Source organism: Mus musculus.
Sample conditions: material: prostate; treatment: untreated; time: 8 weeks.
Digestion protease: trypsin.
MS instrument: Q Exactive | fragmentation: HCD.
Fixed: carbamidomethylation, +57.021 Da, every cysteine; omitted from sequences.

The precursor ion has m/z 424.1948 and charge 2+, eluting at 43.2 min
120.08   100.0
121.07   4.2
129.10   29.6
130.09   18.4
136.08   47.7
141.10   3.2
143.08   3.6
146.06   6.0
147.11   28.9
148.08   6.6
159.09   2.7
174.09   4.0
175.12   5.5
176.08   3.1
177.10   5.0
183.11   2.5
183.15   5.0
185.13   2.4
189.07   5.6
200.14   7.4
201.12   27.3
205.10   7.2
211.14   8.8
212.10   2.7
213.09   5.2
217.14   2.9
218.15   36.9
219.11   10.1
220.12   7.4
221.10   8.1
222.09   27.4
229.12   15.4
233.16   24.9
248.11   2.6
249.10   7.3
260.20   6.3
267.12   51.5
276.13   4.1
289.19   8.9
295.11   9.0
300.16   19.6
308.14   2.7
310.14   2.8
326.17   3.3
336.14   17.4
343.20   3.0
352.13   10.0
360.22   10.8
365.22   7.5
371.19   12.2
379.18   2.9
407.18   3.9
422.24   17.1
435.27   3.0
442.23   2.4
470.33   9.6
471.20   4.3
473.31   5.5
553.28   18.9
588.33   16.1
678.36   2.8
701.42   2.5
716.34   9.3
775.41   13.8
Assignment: MYMGFAK
Conf.: 0.99
Next best: nothing close
Formula: C39H58N8O9S2 | Calculated mass: 846.3768 Da | Explained intensity: 62% | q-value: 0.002 | Species: Mus musculus | Precursor neutral mass: 846.375 Da
Fragment assignments:
120.08  imm(F)
129.10  y1-H2O
130.09  y1-NH3
136.08  imm(Y)
147.11  y1
177.10  internal GF-CO
189.07  internal MG
200.14  y2-H2O
201.12  y2-NH3
205.10  internal GF
218.15  y2
219.11  internal FA
267.12  a2
276.13  internal GFA
295.11  b2
336.14  internal MGF
352.13  internal YMG
365.22  y3
407.18  internal MGFA
422.24  y4
553.28  y5
716.34  y6